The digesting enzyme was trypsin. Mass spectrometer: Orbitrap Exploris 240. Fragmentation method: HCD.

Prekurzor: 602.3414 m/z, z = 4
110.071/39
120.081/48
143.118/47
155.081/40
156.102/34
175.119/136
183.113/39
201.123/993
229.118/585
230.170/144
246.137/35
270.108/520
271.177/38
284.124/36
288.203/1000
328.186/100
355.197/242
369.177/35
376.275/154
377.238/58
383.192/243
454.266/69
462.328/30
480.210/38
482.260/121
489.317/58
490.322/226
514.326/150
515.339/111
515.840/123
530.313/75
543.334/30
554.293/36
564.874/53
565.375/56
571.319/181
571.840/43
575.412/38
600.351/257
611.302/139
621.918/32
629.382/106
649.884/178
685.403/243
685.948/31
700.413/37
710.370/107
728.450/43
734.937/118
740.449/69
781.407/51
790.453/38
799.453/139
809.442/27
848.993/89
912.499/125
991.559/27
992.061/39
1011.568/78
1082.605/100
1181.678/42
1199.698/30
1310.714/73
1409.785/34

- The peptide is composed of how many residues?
  Residue count: 21.

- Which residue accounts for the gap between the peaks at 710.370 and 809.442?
  A gap of 99.072 fits valine (V), residue mass 99.068.

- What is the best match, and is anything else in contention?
  DIVPGDIVEVAVGDK[TMT6plex]VPADIR
Est. probability: 0.90
Also possible: DIVPGDIVEVAVGDK[TMT6plex]VPADLR, probability 0.05

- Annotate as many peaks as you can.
  y2 288.203 | a2 201.123 | b2 229.118 | internal PGD 270.108 | y9^2 600.351 | y11^2 685.403 | internal PGDI 383.192 | y5 571.319 | y10^2 649.884 | y7^2 514.326 | whole tag 230.170 | internal PGDIVE 611.302 | y13^2 799.453 | y1 175.119 | b5 482.260 | y12^2 734.937 | b7 710.370 | internal VGDK[TMT6plex] 629.382 | b3 328.186 | y14^2 848.993 | internal GDK[TMT6plex] 530.313 | a5 454.266 | y8^2 571.840 | y9-18 1181.678 | internal PG 155.081 | y17^2 M+1 992.061 | y2-17 271.177 | y13-18^2 790.453 | y5-17 554.293 | internal PAD 284.124 | internal VPGD 369.177 | y9 1199.698 | b8 809.442 | y17^2 991.559

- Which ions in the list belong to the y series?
  y1, y2, y5, y7, y8, y9, y10, y11, y12, y13, y14 and y17.

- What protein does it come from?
  Sarcoplasmic/endoplasmic reticulum calcium ATPase 1 (Atp2a1, Q8R429), residues 144 to 164; it is shared, with other genes numbering 1.

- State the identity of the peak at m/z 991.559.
  The ion at m/z 991.559 is y17^2, corresponding to the last 17 residues (GDIVEVAVGDKVPADIR), charge 2+.